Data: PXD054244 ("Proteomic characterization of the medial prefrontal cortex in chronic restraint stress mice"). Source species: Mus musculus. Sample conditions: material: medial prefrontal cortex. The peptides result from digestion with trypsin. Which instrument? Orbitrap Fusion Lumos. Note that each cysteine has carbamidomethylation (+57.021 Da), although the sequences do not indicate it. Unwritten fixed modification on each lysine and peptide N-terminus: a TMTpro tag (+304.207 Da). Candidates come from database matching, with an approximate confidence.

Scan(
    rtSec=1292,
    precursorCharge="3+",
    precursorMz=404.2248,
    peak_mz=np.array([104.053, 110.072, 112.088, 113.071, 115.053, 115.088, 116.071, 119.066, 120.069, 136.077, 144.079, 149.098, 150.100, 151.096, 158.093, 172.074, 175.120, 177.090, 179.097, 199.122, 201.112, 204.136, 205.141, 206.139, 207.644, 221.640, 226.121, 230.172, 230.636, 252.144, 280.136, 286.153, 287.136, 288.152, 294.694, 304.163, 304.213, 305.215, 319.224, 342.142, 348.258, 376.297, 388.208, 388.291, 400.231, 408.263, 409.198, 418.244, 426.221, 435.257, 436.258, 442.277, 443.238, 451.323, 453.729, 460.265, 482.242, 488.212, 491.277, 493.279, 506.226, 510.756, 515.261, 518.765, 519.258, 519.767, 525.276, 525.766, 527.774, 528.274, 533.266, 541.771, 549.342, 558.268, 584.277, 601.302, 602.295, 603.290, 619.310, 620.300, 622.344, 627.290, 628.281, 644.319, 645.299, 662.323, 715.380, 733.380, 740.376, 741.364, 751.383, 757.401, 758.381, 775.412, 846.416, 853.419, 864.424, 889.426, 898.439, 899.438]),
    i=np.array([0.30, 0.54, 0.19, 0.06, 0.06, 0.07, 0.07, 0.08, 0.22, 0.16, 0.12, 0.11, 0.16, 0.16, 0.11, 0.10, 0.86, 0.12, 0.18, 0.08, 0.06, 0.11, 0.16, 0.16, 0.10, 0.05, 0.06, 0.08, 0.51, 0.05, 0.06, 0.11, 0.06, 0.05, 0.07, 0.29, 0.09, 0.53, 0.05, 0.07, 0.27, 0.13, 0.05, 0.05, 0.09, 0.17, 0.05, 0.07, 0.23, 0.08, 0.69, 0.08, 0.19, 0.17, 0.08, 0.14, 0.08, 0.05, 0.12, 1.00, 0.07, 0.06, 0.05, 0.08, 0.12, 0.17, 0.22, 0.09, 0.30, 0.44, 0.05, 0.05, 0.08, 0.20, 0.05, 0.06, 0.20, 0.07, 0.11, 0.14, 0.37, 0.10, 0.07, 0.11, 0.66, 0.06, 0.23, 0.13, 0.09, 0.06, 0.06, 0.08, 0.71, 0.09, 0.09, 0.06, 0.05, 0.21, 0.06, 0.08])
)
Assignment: MLSDRER (confident)
Modified residues: only the fixed ones
Monoisotopic mass: 1209.6460 Da
Explained intensity: 39%
Source protein: Lamin-B1 (Lmnb1, P14733)
Measured neutral mass: 1209.653 Da
Residues whose order the peaks leave open: none
Explained peaks: y1 +R (175.120), y2 +E (304.163), y3 +R (460.265), y3++ (230.636), y4++ +D (288.152), y5 +S (662.323), y6 +L (775.412), y6++ (388.208), b1 +M (436.258), b2 +L (549.342), y1-NH3 (158.093), y2-H2O (286.153), y2-NH3 (287.136), y3-NH3 (443.238), y4-NH3 (558.268), y5-H2O (644.319), y5-NH3 (645.299), y6-H2O (757.401), y6-NH3 (758.381), a1 (408.263), internal SDRE (488.212), imm. M (104.053), imm. R-NH3 (112.088), cleaved tag (305.215)